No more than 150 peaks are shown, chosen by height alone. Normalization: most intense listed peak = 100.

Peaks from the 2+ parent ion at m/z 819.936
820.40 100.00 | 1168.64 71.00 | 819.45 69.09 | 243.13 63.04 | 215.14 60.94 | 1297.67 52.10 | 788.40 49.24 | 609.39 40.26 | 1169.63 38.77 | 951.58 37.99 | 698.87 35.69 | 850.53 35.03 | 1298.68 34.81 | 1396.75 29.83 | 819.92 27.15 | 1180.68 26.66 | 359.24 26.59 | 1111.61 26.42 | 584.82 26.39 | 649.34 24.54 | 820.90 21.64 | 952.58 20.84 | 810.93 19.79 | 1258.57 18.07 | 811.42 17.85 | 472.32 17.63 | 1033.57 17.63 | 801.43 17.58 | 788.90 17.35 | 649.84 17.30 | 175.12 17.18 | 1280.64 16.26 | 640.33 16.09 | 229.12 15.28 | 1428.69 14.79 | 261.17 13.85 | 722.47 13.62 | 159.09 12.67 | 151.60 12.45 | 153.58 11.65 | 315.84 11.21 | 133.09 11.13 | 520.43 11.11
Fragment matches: y1 +R 175.12, y3 +LA 359.24, y4 +I 472.32, y5 +H 609.39, y6 +L 722.47, y8 +GA 850.53, y9 +T 951.58, y10 +C(cam) 1111.61, y11 +G 1168.64, y11++ 584.82, y12 +E 1297.67, y12++ 649.34, y13 +V 1396.75, y13++ 698.87, b2 +EI 243.13, b12 1280.64, y12-H2O++ 640.33, a2 215.14, precursor-H2O++ 810.93, precursor-NH3++ 811.42, int. VE 229.12, y12++ iso1 649.84, y9 iso1 952.58, y12 iso1 1298.68
Hits: {"EIVEGC(cam)TGALHILAR": 0.99}
Molecular formula: C70H119N21O22S | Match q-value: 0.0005 | Residues whose order the peaks leave open: E1-I2, G8-A9, L13-A14

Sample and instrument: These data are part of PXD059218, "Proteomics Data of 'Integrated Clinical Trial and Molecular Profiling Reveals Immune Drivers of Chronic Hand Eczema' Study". This one is from Homo sapiens. Sample conditions: material: skin. Peptides were generated by digestion with trypsin. The mass spectrometer used was Orbitrap Exploris 480, with HCD as the fragmentation method.